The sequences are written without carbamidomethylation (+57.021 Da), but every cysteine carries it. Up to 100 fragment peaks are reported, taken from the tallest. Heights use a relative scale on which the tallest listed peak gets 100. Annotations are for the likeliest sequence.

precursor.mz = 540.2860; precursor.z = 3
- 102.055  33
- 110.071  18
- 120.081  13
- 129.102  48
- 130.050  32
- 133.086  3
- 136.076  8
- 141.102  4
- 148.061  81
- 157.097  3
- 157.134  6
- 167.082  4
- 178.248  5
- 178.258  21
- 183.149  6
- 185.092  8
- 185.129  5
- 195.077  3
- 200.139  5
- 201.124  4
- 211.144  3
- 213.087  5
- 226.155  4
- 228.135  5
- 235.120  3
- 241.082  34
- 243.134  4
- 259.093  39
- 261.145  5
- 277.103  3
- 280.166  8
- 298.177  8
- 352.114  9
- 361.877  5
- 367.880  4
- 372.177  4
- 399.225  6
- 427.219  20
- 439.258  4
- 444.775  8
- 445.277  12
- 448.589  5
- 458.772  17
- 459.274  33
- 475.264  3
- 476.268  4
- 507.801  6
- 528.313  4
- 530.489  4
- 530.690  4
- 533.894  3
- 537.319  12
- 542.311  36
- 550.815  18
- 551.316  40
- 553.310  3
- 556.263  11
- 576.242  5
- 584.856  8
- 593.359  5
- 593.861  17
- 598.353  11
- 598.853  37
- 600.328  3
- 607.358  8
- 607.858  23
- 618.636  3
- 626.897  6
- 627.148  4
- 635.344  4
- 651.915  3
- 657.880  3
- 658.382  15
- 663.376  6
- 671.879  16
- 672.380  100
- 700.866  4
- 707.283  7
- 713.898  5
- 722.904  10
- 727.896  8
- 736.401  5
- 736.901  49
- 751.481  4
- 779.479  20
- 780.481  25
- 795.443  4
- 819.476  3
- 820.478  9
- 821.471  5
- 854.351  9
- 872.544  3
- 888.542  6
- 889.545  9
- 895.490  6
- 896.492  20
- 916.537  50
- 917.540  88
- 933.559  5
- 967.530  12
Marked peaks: imm(E) 102.06; imm(H) 110.07; y1-H2O 130.05; y1 148.06; a2 183.15; b2 211.14; y2-H2O 259.09; y2 277.10; int. PSL-H2O 280.17; int. PSL 298.18; int. LEE 372.18; int. PSLE 427.22; b8++ 458.77; b10++ 550.82; b5 553.31; int. PSLEE 556.26; b11-H2O++ 598.35; b11++ 607.36; b12++ 671.88; b13++ 736.40; a7 751.48; b7 779.48; a8 888.54; b8 916.54
Putative peptide: PLARDLLHPSLEEE [secure, 99%]
Molecular formula: C71H115N19O24
Calculated monoisotopic mass: 1617.8362 Da
Error: -0.0 ppm
Backbone bonds with an ion: 8 of 13
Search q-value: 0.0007
Protein match: Ribosomal protein eS27-like (RPS27L, Q71UM5)
Location: 2-15
Species: Homo sapiens

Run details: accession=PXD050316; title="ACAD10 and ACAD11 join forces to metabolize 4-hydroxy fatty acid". Material from Homo sapiens was analysed. Sample details: material: cell lysate affinity pull-down; extract: anti-HA pull-down. Protein digestion was performed with Glu-C. Data were collected with HCD fragmentation on Orbitrap Fusion Lumos.